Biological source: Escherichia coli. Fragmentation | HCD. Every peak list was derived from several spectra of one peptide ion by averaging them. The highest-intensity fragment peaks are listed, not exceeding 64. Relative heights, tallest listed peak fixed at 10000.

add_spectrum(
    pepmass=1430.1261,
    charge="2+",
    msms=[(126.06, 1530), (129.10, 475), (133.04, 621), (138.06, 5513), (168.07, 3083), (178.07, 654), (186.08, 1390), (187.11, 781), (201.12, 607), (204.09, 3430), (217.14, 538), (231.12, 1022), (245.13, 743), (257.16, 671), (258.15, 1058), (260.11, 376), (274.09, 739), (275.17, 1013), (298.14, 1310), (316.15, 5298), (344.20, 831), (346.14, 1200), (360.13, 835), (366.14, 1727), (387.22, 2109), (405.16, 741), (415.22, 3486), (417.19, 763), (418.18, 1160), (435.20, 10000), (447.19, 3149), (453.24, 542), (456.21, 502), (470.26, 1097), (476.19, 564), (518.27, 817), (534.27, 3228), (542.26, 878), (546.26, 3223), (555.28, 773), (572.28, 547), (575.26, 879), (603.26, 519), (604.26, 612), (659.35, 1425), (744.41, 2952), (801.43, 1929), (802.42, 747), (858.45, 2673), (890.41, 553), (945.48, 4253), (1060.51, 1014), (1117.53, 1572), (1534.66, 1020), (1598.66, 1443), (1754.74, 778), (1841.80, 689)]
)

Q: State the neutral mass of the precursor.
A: 2858.238 Da, obtained as 2 × (m/z − 1.00728).

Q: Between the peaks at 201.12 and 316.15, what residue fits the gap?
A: The spacing comes out at 115.03. That corresponds to aspartate (D), residue mass 115.03.

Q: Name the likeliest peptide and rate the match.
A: VTDVMIC[Carbamidomethyl]AGASGVSSC[Carbamidomethyl]M[Oxidation]GDSGGPLVC[Carbamidomethyl]QK
Assignment confidence: 0.99
Lower-ranked matches: none

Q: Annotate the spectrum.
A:
y1-H2O+ 129.10
Imm-C(cam) 133.04
int. VS 187.11
b2+ 201.12
int. MI-CO 217.14
int. VM 231.12
int. MI 245.13
y2-H2O+ 257.16
y2-NH3+ 258.15
int. VC[Carbamidomethyl] 260.11
y2+ 275.17
b3-H2O+ 298.14
b3+ 316.15
int. VMI 344.20
int. DVM 346.14
int. C[Carbamidomethyl]AGA 360.13
a4+ 387.22
int. MIC[Carbamidomethyl] 405.16
b4+ 415.22
y3-H2O+ 417.19
y3-NH3+ 418.18
y3+ 435.20
int. TDVM 447.19
a5+ 518.27
y4+ 534.27
b5+ 546.26
b6+ 659.35
y6+ 744.41
y7+ 801.43
y7+ isotope 802.42
y8+ 858.45
b8+ 890.41
y9+ 945.48
y10+ 1060.51
y11+ 1117.53
y15-CH4SO+ 1534.66
y15+ 1598.66
y18+ 1841.80